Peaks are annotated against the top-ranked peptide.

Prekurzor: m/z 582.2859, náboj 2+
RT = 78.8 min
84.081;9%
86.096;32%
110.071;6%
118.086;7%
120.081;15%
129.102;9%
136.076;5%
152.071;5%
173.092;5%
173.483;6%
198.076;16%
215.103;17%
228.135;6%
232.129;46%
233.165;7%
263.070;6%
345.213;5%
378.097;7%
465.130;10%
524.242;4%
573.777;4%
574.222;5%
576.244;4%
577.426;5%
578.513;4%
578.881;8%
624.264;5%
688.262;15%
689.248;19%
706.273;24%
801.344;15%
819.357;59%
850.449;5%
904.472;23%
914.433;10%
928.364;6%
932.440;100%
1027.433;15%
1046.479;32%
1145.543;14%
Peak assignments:
86.096  L/I immonium
118.086  y1
215.103  y2-NH3
228.135  int IN
232.129  y2
263.070  int DM(+15.99)
345.213  y3
378.097  int DM(+15.99)D
465.130  int SDM(+15.99)D
573.777  precursor-NH3++
574.222  b5-NH3
688.262  b6-H2O
689.248  b6-NH3
706.273  b6
801.344  b7-H2O
819.357  b7
914.433  b8-H2O
932.440  b8
1046.479  b9
ID: QLSDM(+15.99)DLINV (confidence 90%)
Mods: oxidation on M5
Precursor mass error: +2.8 ppm
Explained intensity: 71%
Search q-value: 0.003
Source protein: F-box only protein 5 (FBXO5, Q9UKT4)
Taxon: Homo sapiens
Order taken from the database: Q1-D6

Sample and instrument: The sample originates from Homo sapiens. Sample conditions: run type: fraction series; strain: SK-N-MC expressing HLA-A*02:01; material: cells; health: Ewing sarcoma; treatment: untreated; extract: HLA class I peptides (bb7.2 immunoprecipitation); fraction: 7. Note that the peptides were measured with no protease digestion. Mass spectrometer used: Orbitrap Fusion.